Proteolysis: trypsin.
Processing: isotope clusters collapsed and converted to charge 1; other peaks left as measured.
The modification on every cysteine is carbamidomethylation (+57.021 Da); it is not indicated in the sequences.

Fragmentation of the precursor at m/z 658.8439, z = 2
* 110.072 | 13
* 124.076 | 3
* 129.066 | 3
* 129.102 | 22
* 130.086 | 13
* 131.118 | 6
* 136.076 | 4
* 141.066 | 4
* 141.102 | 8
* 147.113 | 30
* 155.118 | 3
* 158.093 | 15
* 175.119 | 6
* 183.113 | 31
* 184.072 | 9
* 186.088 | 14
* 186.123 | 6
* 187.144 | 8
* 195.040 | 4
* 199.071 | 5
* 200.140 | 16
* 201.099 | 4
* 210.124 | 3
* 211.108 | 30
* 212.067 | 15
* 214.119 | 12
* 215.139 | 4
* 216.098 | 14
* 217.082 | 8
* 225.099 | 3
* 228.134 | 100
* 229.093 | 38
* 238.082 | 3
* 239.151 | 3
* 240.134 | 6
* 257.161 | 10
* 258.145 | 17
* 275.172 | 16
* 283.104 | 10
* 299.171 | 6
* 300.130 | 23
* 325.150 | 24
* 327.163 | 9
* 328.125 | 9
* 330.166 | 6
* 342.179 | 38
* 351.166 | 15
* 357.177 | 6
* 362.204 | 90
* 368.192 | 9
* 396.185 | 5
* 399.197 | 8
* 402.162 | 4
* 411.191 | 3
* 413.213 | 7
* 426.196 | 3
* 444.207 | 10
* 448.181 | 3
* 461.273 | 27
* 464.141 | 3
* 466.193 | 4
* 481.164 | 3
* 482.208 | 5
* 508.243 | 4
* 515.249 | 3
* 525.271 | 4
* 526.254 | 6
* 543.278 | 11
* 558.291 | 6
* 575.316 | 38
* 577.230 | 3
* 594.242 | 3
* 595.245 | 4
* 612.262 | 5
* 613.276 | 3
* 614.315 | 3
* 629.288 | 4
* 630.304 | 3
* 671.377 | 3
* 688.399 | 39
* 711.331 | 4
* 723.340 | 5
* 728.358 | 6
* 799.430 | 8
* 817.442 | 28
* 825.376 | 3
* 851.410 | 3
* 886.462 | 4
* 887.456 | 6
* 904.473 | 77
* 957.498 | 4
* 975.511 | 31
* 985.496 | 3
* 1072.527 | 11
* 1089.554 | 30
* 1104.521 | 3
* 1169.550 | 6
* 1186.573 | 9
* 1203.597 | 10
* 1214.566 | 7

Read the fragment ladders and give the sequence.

The neutral mass calculated from the precursor m/z 658.8439 and charge 2+ is 1315.673 Da.

The y series goes from the C-terminus, and its starting value is water plus a proton (19.018):
y1 147.113: +128.095 = K
y2 275.172: +128.059 = Q
y3 362.204: +87.032 = S
y4 461.273: +99.069 = V
y5 575.316: +114.043 = N
y6 688.399: +113.083 = L/I
y7 817.442: +129.043 = E
y8 904.473: +87.031 = S
y9 975.511: +71.038 = A
y10 1089.554: +114.043 = N
y11 1203.597: +114.043 = N
From the final y ion to the whole peptide (MH+): 113.08 = L/I

From a start of one proton (1.007), the b ions read from the N-terminal end:
b2 228.134: +227.127 = possibly A + R, or L/I + N, or Q + V (order not shown)
b3 342.179: +114.045 = N
b4 413.213: +71.034 = A
b6 629.288: +216.075 = possibly D + T, or E + S (order not shown)

With a calculated mass of 1315.673 Da, INNASELNVSQK is the matched peptide. The ladders do not distinguish L from I.

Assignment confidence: 99%
Annotation: {"228.134": "b2", "362.204": "y3", "904.473": "y8", "688.399": "y6", "575.316": "y5", "229.093": "int NN", "342.179": "b3", "975.511": "y9", "1089.554": "y10", "211.108": "b2-NH3", "147.113": "y1", "817.442": "y7", "461.273": "y4", "325.150": "b3-NH3", "300.130": "int NNA", "129.102": "y1-H2O", "258.145": "y2-NH3", "200.140": "a2", "275.172": "y2", "158.093": "int NA-CO", "186.088": "int NA", "216.098": "int SQ", "130.086": "y1-NH3", "214.119": "int NV", "1072.527": "y10-NH3", "257.161": "y2-H2O", "444.207": "int SELN", "1203.597": "y11", "1186.573": "y11-NH3", "799.430": "y7-H2O", "217.082": "int SE", "413.213": "b4", "558.291": "y5-NH3", "330.166": "int SEL", "357.177": "int ELN", "186.123": "int NV-CO", "396.185": "b4-NH3", "612.262": "b6-NH3", "199.071": "int SE-H2O", "402.162": "int NASE", "957.498": "y9-H2O", "886.462": "y8-H2O", "201.099": "int NN-CO", "629.288": "b6", "671.377": "y6-NH3", "210.124": "b2-H2O"}